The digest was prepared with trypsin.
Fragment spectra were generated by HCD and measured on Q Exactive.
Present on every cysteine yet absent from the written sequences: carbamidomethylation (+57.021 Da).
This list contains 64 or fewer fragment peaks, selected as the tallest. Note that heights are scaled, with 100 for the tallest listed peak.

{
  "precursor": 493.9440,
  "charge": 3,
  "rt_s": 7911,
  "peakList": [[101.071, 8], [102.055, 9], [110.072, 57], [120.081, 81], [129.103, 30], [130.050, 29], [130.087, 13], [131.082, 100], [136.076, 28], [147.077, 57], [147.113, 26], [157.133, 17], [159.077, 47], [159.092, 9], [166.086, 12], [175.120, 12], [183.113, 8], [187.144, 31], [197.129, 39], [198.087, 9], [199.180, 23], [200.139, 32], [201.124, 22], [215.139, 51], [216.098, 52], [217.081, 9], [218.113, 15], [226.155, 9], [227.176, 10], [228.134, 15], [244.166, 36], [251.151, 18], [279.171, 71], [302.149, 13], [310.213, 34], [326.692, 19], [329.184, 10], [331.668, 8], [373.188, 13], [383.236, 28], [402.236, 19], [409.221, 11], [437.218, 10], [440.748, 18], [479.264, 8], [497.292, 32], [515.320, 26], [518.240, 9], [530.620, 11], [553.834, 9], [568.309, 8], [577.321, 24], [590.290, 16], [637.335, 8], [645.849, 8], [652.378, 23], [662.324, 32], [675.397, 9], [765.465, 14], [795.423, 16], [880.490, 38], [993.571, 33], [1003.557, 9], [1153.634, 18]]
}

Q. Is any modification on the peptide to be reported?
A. No, none to report.

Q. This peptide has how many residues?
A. The peptide is 14 residues long.

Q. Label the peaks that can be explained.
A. 147.113 = y1 +K, 244.166 = y2 +P, 402.236 = y4 +SA, 515.320 = y5 +I, 652.378 = y6 +H, 326.692 = y6++, 765.465 = y7 +I, 383.236 = y7++, 880.490 = y8 +D, 440.748 = y8++, 993.571 = y9 +L, 497.292 = y9++, 553.834 = y10++ +I, 159.077 = b2 +SA, 129.103 = y1-H2O, 130.087 = y1-NH3, 226.155 = y2-H2O, 131.082 = a2, 329.184 = internal TNI, 409.221 = internal HISA, 479.264 = internal LDIH, 110.072 = imm. H

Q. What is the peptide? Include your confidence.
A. SATNILDIHISAPK - 0.99